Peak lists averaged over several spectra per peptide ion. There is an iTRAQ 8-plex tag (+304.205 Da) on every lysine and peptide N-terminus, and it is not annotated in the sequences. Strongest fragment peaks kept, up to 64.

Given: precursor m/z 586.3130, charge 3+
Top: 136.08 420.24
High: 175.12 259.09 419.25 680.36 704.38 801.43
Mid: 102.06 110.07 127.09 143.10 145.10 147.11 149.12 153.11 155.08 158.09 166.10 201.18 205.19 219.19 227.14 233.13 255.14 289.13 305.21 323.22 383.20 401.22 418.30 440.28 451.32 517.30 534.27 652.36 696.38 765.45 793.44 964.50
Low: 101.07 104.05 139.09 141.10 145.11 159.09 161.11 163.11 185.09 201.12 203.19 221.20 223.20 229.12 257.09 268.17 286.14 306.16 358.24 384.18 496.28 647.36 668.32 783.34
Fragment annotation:
- 104.05: Imm-M
- 127.09: internal-PG-28
- 136.08: Imm-Y
- 155.08: internal-PG
- 158.09: y1-17
- 175.12: y1
- 201.12: internal-LD-28
- 229.12: internal-LD
- 268.17: internal-PGL
- 286.14: internal-GLD
- 289.13: y2-17
- 305.21: intact tag
- 306.16: y2
- 383.20: internal-PGLD
- 401.22: y7(2+)
- 419.25: y3
- 420.24: b1
- 496.28: internal-PGLDI
- 517.30: b2
- 647.36: y5
- 652.36: a3
- 680.36: b3
- 704.38: y6
- 765.45: a4
- 793.44: b4
- 801.43: y7
- 964.50: y8
ID: DPYLYPGLDIMR
Estimated probability: 99%
Modifications: only the fixed ones
Calculated monoisotopic mass: 1755.9172 Da
Matched intensity: 65%
Cleavages seen: 10 of 11
Source protein: Probable protein adenylyltransferase Fic (fic, P20605)
Organism: Escherichia coli

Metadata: The sample was obtained from Escherichia coli. Method used for fragmentation: HCD.